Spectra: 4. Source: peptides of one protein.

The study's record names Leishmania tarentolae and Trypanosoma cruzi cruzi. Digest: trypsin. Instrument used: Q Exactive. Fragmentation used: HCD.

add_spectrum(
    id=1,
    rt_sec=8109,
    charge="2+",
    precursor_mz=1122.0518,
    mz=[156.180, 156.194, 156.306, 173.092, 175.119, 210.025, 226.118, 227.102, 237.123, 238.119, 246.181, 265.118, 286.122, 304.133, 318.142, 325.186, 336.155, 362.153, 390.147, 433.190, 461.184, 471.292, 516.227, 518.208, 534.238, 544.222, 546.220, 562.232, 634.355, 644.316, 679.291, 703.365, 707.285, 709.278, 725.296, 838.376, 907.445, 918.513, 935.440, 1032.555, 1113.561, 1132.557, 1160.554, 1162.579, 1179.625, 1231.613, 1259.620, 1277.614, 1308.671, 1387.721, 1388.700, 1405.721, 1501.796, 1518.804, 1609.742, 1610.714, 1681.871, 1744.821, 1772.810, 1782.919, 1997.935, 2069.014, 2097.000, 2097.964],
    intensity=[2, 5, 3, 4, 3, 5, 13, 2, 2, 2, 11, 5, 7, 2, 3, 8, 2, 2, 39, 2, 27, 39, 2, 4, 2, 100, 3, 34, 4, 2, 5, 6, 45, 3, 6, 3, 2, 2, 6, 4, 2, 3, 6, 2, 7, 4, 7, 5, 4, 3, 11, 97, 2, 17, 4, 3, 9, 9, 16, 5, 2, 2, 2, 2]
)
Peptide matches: {"[-17.0265]-QFMATYLPEFNRQYPQVK": 0.99}
Fragment annotation: 173.092: internal AT | 226.118: internal PQ | 227.102: internal PE | 237.123: internal TY-CO | 246.181: y_2 | 265.118: internal TY | 286.122: internal MAT-H2O | 304.133: internal MAT | 318.142: internal ATY-H2O | 325.186: internal PQV | 336.155: internal ATY | 362.153: a_3 | 390.147: b_3 | 433.190: a_4 | 461.184: b_4 | 471.292: y_4 | 534.238: a_5 | 544.222: b_5-H2O | 562.232: b_5 | 634.355: y_5 | 644.316: internal PEFNR | 703.365: y_11++ | 707.285: b_6-H2O | 725.296: b_6 | 838.376: b_7 | 918.513: y_7 | 935.440: b_8 | 1032.555: y_8 | 1179.625: y_9 | 1308.671: y_10 | 1387.721: y_11-H2O | 1388.700: y_11-NH3 | 1405.721: y_11 | 1518.804: y_12 | 1609.742: b_13 | 1681.871: y_13 | 1744.821: a_14 | 1772.810: b_14 | 1782.919: y_14 | 1997.935: b_16 | 2097.000: b_17

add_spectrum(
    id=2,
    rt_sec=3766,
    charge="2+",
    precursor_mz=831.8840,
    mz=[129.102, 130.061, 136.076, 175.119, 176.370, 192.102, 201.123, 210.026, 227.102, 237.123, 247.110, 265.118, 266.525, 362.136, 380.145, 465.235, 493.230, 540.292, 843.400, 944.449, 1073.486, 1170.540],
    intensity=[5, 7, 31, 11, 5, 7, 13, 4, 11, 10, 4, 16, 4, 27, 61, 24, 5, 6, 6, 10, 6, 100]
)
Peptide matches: {"YTDIPETSTDEVHR": 0.99}
Fragment annotation: 136.076: imm(Y) | 175.119: y_1 | 227.102: internal PE | 237.123: a_2 | 247.110: b_2-H2O | 265.118: b_2 | 362.136: b_3-H2O | 380.145: b_3 | 465.235: a_4 | 493.230: b_4 | 540.292: y_4 | 843.400: y_7 | 944.449: y_8 | 1073.486: y_9 | 1170.540: y_10

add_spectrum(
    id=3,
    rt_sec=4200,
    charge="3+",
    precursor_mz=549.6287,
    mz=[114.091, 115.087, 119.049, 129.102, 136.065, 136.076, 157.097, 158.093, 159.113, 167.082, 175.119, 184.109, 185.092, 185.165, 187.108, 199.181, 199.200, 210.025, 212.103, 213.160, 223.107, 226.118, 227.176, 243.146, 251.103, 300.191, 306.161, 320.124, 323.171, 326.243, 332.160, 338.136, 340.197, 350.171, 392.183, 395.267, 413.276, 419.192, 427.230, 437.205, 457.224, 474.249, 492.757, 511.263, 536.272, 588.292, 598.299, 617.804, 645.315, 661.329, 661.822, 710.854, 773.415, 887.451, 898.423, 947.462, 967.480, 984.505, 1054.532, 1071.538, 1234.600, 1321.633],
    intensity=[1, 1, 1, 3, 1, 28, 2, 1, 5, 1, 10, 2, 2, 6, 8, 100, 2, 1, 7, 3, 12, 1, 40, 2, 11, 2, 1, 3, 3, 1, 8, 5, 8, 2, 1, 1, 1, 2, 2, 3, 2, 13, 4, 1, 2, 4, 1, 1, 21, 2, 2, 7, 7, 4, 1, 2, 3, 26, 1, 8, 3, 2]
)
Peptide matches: {"IIVSYSPNKGNPAMR": 0.99}
Fragment annotation: 136.076: imm(Y) | 157.097: internal SP-CO | 158.093: y_1-NH3 | 159.113: internal VS-CO | 167.082: internal SP-H2O | 175.119: y_1 | 184.109: internal PN-CO | 185.092: internal SP | 185.165: internal IV-CO | 187.108: internal VS | 199.181: a_2 | 212.103: internal PN | 213.160: internal IV | 223.107: internal SY-CO | 227.176: b_2 | 243.146: internal NK | 251.103: internal SY | 300.191: internal IVS | 306.161: y_2 | 320.124: internal SYS-H2O | 326.243: b_3 | 332.160: internal VSY-H2O | 338.136: internal SYS | 340.197: internal PNK | 350.171: internal VSY | 395.267: b_4-H2O | 413.276: b_4 | 427.230: internal SPNK | 437.205: internal VSYS | 457.224: y_4-NH3 | 474.249: y_4 | 492.757: y_9++ | 511.263: internal PNKGN | 536.272: y_10++ | 588.292: y_5 | 617.804: y_11++ | 645.315: y_6 | 710.854: y_13++ | 773.415: y_7 | 887.451: y_8 | 967.480: y_9-NH3 | 984.505: y_9 | 1071.538: y_10 | 1234.600: y_11 | 1321.633: y_12

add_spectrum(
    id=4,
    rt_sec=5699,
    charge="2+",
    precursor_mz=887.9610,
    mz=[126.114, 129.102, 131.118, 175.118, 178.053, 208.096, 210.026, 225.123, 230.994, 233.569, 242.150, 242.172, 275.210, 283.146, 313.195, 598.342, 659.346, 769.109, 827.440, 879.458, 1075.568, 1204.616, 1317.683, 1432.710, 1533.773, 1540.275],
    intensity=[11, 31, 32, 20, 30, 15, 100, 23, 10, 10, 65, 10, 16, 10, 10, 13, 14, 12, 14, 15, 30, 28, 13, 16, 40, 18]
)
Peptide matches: {"LQTDLEYNLSHWKK": 0.99}
Fragment annotation: 129.102: y_1-H2O | 225.123: b_2-NH3 | 242.150: b_2 | 275.210: y_2 | 598.342: y_4 | 659.346: y_10++ | 879.458: precursor-NH3++ | 1075.568: y_8 | 1204.616: y_9 | 1317.683: y_10 | 1432.710: y_11 | 1533.773: y_12

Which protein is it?
Large ribosomal subunit protein mL43 (LtaPh_3120200, A0A640KQ43, Leishmania tarentolae).

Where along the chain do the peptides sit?
IIVSYSPNKGNPAMR (12-26), QFMATYLPEFNRQYPQVK (27-44), YTDIPETSTDEVHR (167-180), LQTDLEYNLSHWKK (190-203).

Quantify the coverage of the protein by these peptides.
A total of 61 of 262 residues (23%).